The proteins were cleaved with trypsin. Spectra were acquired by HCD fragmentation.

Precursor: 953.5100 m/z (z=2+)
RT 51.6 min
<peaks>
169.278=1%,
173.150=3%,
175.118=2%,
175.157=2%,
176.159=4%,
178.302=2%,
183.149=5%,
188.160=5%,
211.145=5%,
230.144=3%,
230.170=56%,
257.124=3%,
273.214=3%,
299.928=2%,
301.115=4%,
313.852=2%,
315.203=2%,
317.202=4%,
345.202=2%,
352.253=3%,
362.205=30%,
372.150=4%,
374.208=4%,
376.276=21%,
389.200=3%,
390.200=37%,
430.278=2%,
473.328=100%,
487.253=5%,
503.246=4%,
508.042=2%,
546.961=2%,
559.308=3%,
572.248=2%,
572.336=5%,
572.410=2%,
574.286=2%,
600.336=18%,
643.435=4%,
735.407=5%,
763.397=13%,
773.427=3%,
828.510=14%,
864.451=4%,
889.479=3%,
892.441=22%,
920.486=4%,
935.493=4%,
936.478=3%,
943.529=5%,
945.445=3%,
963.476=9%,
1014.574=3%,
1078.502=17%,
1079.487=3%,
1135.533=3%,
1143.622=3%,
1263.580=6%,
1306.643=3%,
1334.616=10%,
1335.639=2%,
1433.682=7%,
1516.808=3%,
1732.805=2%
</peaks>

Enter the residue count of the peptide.
13 residues long.

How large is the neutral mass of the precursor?
The calculation (m/z − 1.00728) × 2 returns 1905.005 Da.

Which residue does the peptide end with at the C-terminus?
K, that is, lysine.

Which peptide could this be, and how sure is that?
(+229.16)-C(+57.02)PLYEAN(+0.98)GQAVPK(+229.16) - 99%

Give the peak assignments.
PL-28 internal	183.149
PL internal	211.145
whole tag	230.170
GQA internal	257.124
N(+0.98)GQ internal	301.115
a(1)	362.205
AN(+0.98)GQ internal	372.150
PLY internal	374.208
y(1)	376.276
b(1)	390.200
y(2)	473.328
b(2)	487.253
PLYE internal	503.246
a(3)	572.336
PLYEA internal	574.286
b(3)	600.336
y(4)	643.435
a(4)	735.407
b(4)	763.397
y(6)	828.510
a(5)	864.451
b(5)	892.441
y(7)	943.529
b(6)	963.476
y(8)	1014.574
b(7)	1078.502
b(8)	1135.533
y(9)	1143.622
b(9)	1263.580
b(10)	1334.616
b(11)	1433.682
y(12)	1516.808

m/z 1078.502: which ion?
At m/z 1078.502 the ion is b(7), which denotes the first 7 residues (CPLYEAN), charge 1+.

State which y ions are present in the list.
y1, y2, y4, y6, y7, y8, y9 and y12.

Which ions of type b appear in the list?
b1, b2, b3, b4, b5, b6, b7, b8, b9, b10 and b11.